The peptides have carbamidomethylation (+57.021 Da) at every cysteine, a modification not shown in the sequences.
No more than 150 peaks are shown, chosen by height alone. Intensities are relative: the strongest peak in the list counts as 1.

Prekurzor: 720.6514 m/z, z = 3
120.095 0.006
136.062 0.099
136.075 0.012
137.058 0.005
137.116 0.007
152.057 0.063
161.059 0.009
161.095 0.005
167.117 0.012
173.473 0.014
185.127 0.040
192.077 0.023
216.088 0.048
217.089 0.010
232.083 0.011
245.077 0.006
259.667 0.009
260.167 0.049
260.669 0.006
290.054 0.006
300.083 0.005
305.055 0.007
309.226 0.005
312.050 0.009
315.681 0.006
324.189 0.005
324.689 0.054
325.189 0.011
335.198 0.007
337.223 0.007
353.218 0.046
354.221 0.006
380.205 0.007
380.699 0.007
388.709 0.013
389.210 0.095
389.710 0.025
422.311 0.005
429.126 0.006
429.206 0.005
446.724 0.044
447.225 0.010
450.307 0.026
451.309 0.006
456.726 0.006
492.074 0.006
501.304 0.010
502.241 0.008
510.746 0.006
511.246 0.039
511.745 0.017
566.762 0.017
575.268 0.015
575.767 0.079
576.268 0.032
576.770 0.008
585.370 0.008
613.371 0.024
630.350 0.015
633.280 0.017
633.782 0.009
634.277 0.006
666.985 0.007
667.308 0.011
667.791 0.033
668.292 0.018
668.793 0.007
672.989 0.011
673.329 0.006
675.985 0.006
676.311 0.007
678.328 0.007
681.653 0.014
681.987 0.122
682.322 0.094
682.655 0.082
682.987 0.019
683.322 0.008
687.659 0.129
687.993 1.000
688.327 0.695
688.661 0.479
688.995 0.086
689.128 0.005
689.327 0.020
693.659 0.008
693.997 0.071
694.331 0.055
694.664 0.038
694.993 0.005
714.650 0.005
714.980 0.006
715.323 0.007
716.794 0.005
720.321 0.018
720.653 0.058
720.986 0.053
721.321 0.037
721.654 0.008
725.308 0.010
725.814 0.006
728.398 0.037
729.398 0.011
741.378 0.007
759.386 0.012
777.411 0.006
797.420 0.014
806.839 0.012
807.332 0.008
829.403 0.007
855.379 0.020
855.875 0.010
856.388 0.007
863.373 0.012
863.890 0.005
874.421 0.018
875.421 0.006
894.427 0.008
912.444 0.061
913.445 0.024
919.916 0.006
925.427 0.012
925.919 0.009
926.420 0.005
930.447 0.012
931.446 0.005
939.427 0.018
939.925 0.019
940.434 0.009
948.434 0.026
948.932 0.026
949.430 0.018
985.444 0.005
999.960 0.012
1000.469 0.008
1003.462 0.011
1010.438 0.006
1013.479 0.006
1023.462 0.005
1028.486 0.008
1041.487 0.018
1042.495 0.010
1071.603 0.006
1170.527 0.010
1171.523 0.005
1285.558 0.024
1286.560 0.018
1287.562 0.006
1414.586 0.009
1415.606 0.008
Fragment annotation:
136.08	imm Y
167.12	y1-H2O
185.13	y1
245.08	internal DE
260.17	y4++
260.67	y4++ isotope
309.23	a3
315.68	y5-H2O++
324.69	y5++
325.19	y5++ isotope
337.22	b3
353.22	y3
354.22	y3 isotope
380.21	y6-H2O++
380.70	y6-NH3++
389.21	y6++
389.71	y6++ isotope
422.31	a4
446.72	y7++
447.23	y7++ isotope
450.31	b4
451.31	b4 isotope
456.73	b8-H3PO4++
502.24	y8-H2O++
511.25	y8++
511.75	y8++ isotope
566.76	y9-H2O++
575.77	y9++
576.27	y9++ isotope
576.77	y9++ 2nd isotope
585.37	a5
613.37	b5
633.28	y10++
633.78	y10++ isotope
634.28	y10++ 2nd isotope
667.79	y11-H3PO4++
668.29	y11-H3PO4++ isotope
668.79	y11-H3PO4++ 2nd isotope
687.99	p-H3PO4+++
688.33	p-H3PO4+++ isotope
688.66	p-H3PO4+++ 2nd isotope
689.00	p-H3PO4+++ 3rd isotope
714.65	p-H2O+++
714.98	p-H2O+++ isotope
715.32	p-H2O+++ 2nd isotope
720.65	p+++
720.99	p+++ isotope
721.32	p+++ 2nd isotope
721.65	p+++ 3rd isotope
725.31	y12-H3PO4++
725.81	y12-H3PO4++ isotope
728.40	b6
729.40	b6 isotope
777.41	y6
797.42	b7-H3PO4
806.84	y13-H3PO4++
807.33	y13-H3PO4++ isotope
855.38	b14-H3PO4++
855.88	b14-H3PO4++ isotope
856.39	b14-H3PO4++ 2nd isotope
863.37	y14-H3PO4++
912.44	b8-H3PO4
913.45	b8-H3PO4 isotope
919.92	y15-H3PO4++
939.43	b16-H3PO4++
939.93	b16-H3PO4++ isotope
940.43	b16-H3PO4++ 2nd isotope
948.43	y16-H3PO4++
948.93	y16-H3PO4++ isotope
949.43	y16-H3PO4++ 2nd isotope
1041.49	b9-H3PO4
1042.50	b9-H3PO4 isotope
1170.53	b10-H3PO4
1171.52	b10-H3PO4 isotope
1285.56	b11-H3PO4
1286.56	b11-H3PO4 isotope
1287.56	b11-H3PO4 2nd isotope
Match: R(+10)GLLYDS(ph)DEEDEER(+10)PAR(+10)
Confidence: 99%
Lower-ranked matches: -
Mods: a heavy SILAC label on R1, phosphorylation on S7, a heavy SILAC label on R14 and a heavy SILAC label on R17 | Chemical formula: C66[13C]18H133N14[15N]12O37P | Precursor mass error: +0.6 ppm | From protein: DNA replication licensing factor MCM2 (MCM2, P49736) | Position in protein: 133-149 | Taxon: Homo sapiens | Measured neutral mass: 2158.932 Da | Order taken from the database: R1-L3, P15-A16

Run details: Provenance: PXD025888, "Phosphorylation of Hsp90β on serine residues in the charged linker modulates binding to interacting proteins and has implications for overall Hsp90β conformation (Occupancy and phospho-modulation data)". Taxonomy: Homo sapiens. Measurements were performed with Orbitrap Fusion as the instrument.